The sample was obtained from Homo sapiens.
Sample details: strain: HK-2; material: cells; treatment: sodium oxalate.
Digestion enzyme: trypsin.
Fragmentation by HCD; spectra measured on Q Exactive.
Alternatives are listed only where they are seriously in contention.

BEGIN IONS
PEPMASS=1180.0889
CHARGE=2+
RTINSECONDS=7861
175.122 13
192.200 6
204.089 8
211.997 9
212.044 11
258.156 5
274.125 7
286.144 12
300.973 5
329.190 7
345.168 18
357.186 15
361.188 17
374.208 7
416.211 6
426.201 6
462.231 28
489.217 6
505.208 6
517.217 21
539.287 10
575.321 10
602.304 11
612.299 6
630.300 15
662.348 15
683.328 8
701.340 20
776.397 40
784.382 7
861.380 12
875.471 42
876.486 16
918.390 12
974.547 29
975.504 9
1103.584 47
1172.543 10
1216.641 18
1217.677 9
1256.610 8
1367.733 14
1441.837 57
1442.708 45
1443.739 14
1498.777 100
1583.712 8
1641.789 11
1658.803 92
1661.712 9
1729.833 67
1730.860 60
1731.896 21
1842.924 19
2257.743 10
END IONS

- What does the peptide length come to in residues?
  22 residues.

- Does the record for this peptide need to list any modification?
  Yes. Present: deamidation on N1, carbamidomethylation on C5 and carbamidomethylation on C8.

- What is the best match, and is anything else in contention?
  1. N(deam)GLAC(cam)LAC(cam)GPQLEVVNSITGER	firm, 99%

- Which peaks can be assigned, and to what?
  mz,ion
175.122,y1
361.188,y3
462.231,y4
575.321,y5
662.348,y6
776.397,y7
875.471,y8
974.547,y9
1103.584,y10
1216.641,y11
1498.777,y14
1658.803,y15
1729.833,y16
1842.924,y17
286.144,b3
357.186,b4
517.217,b5
630.300,b6
701.340,b7
861.380,b8
918.390,b9
1256.610,b12
1641.789,y15-NH3
612.299,b6-H2O
683.328,b7-H2O
489.217,a5
602.304,a6
274.125,internal C(cam)L

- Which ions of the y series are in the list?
  y1, y3, y4, y5, y6, y7, y8, y9, y10, y11, y14, y15, y16 and y17.

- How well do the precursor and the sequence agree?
  The m/z calculates to 1180.0727, so the error is +13.8 ppm.

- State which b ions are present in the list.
  b3, b4, b5, b6, b7, b8, b9 and b12.

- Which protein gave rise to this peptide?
  Protein ELYS (AHCTF1, Q8WYP5), residues 43 to 64.